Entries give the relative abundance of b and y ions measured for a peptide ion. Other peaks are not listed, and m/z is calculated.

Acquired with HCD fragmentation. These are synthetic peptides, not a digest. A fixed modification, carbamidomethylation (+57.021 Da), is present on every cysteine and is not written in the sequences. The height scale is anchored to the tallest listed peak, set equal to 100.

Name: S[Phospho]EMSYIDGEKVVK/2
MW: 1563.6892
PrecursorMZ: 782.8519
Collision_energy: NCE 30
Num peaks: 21
147.11 28 y1
246.18 23 y2
297.05 29 b2
345.25 10 y3
428.09 25 b3
444.26 3 y8²⁺
473.34 14 y4
515.12 8 b4
525.80 9 y9²⁺
569.31 29 y10²⁺
602.39 3 y5
634.83 48 y11²⁺
659.41 49 y6
699.35 12 y12²⁺
774.44 76 y7
887.52 77 y8
1050.58 59 y9
1137.61 100 y10
1268.66 13 y11
1319.52 5 b11
1418.59 4 b12

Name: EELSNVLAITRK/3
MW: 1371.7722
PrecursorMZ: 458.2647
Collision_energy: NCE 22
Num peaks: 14
259.09 5 b2
259.18 2 y4²⁺
294.70 4 y5²⁺
351.24 6 y6²⁺
400.77 8 y7²⁺
404.26 2 y3
457.79 20 y8²⁺
501.31 100 y9²⁺
517.35 3 y4
557.85 52 y10²⁺
588.38 7 y5
622.37 2 y11²⁺
672.32 1 b6
701.47 3 y6

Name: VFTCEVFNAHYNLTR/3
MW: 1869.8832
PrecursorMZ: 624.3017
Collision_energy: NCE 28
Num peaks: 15
175.12 11 y1
247.14 28 b2
402.21 6 y6²⁺
568.29 18 y9²⁺
617.82 24 y10²⁺
666.36 17 y5
682.34 22 y11²⁺
762.36 38 y12²⁺
803.42 25 y6
812.88 100 y13²⁺
874.45 11 y7
886.41 18 y14²⁺
988.50 18 y8
1135.56 17 y9
1234.63 3 y10

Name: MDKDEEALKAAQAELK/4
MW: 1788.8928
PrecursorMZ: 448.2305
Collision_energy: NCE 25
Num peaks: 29
147.11 6 y1
247.07 1 b2
260.20 14 y2
310.12 2 b5²⁺
374.64 3 b6²⁺
389.24 2 y3
410.16 1 b7²⁺
429.76 7 y8²⁺
460.28 11 y4
486.30 7 y9²⁺
490.20 1 b4
515.28 13 y14³⁺
521.82 19 y10²⁺
553.62 100 y15³⁺
566.27 2 b10²⁺
586.34 5 y11²⁺
588.34 3 y5
601.79 2 b11²⁺
619.24 2 b5
650.86 2 y12²⁺
659.37 5 y6
665.82 1 b12²⁺
701.34 2 b13²⁺
708.37 12 y13²⁺
730.41 8 y7
748.28 2 b6
819.32 2 b7
858.50 2 y8
932.40 1 b8

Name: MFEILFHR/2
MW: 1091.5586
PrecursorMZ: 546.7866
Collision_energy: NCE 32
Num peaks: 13
175.12 31 y1
279.12 56 b2
312.18 14 y2
343.21 7 y5²⁺
407.73 5 y6²⁺
408.16 54 b3
459.25 54 y3
481.27 17 y7²⁺
521.24 8 b4
572.33 83 y4
685.41 70 y5
814.46 100 y6
961.53 38 y7

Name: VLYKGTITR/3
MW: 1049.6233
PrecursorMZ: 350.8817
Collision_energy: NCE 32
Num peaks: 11
175.12 9 y1
213.16 2 b2
276.17 8 y2
338.21 17 y6²⁺
389.25 6 y3
419.74 6 y7²⁺
476.28 2 y8²⁺
490.30 9 y4
547.32 100 y5
675.41 44 y6
838.48 8 y7

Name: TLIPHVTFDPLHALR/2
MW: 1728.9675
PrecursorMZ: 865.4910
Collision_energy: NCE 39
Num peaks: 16
175.12 16 y1
215.14 22 b2
288.20 2 y2
328.22 1 b3
359.24 3 y3
496.30 4 y4
562.33 1 b5
653.36 3 y11²⁺
706.44 100 y6
778.44 2 b14²⁺
821.46 5 y7
968.53 5 y8
1069.58 22 y9
1168.65 15 y10
1305.71 3 y11
1402.76 7 y12

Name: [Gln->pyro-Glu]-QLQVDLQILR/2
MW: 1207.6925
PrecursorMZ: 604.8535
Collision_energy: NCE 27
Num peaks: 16
175.12 12 y1
225.12 8 b2
288.20 19 y2
353.18 100 b3
401.29 17 y3
428.77 1 y7²⁺
452.25 14 b4
492.80 4 y8²⁺
529.35 26 y4
567.28 22 b5
642.43 23 y5
680.36 8 b6
757.46 82 y6
808.42 1 b7
856.53 38 y7
921.50 4 b8

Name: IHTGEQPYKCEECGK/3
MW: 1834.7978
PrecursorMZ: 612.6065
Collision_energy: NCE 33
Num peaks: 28
147.11 9 y1
204.13 20 y2
251.15 100 b2
333.66 3 b6²⁺
352.20 11 b3
364.16 30 y3
382.19 1 b7²⁺
391.64 3 y6²⁺
455.69 10 y7²⁺
493.21 13 y4
538.26 7 b5
585.75 30 y9²⁺
622.25 11 y5
649.78 5 y10²⁺
666.32 21 b6
672.31 1 b11²⁺
714.30 4 y11²⁺
736.83 1 b12²⁺
742.81 25 y12²⁺
782.28 51 y6
793.33 94 y13²⁺
845.35 1 b14²⁺
861.86 8 y14²⁺
910.38 30 y7
926.44 4 b8
1073.44 10 y8
1170.49 44 y9
1298.55 1 y10

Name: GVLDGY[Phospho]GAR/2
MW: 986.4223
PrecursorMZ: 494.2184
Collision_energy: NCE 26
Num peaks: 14
157.10 27 b2
175.12 3 y1
270.18 9 b3
302.12 2 y5²⁺
303.18 5 y3
359.63 3 y6²⁺
385.21 3 b4
416.17 54 y7²⁺
465.71 2 y8²⁺
546.21 5 y4
603.23 56 y5
718.26 100 y6
813.32 4 b8
831.34 59 y7

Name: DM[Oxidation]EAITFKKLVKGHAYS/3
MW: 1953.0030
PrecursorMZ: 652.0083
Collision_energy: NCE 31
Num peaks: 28
106.05 6 y1
263.07 73 b2
269.11 29 y2
340.15 2 y3
381.20 2 y7²⁺
392.11 40 b3
437.74 4 y8²⁺
463.15 31 b4
477.21 4 y4
501.79 8 y9²⁺
534.23 15 y5
565.84 10 y10²⁺
576.23 2 b5
597.32 2 b10²⁺
639.37 12 y11²⁺
662.33 23 y6
689.90 54 y12²⁺
746.44 46 y13²⁺
761.39 21 y7
781.96 60 y14²⁺
807.94 6 b14²⁺
843.46 12 b15²⁺
846.48 100 y15²⁺
874.48 23 y8
924.99 2 b16²⁺
1002.57 17 y9
1130.67 4 y10
1277.74 2 y11

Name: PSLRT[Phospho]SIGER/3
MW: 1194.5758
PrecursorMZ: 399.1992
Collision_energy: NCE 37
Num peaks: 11
175.12 100 y1
181.10 4 y3²⁺
185.09 8 b2
227.64 6 b4²⁺
304.16 7 y2
318.15 4 b5²⁺
361.18 50 y3
474.27 22 y4
506.25 5 y8²⁺
549.77 8 y9²⁺
561.30 43 y5

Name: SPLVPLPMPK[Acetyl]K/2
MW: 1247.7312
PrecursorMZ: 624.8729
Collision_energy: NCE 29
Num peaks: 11
147.11 3 y1
185.09 5 b2
298.18 56 b3
397.24 27 b4
414.27 22 y3
426.75 4 y7²⁺
642.36 26 y5
755.45 1 y6
852.50 100 y7
951.57 7 y8
1064.65 4 y9

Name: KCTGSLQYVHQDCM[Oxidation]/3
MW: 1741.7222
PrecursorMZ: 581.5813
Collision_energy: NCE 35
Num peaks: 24
166.05 100 y1
267.62 3 b5²⁺
289.13 14 b2
324.16 3 b6²⁺
326.08 19 y2
388.19 3 b7²⁺
390.18 4 b3
441.11 2 y3
447.20 6 b4
469.72 2 b8²⁺
534.23 49 b5
569.17 4 y4
587.79 7 b10²⁺
647.32 28 b6
651.82 4 b11²⁺
706.23 14 y5
709.33 18 b12²⁺
775.38 19 b7
789.35 3 b13²⁺
805.30 6 y6
938.44 5 b8
968.36 8 y7
1037.51 6 b9
1174.57 2 b10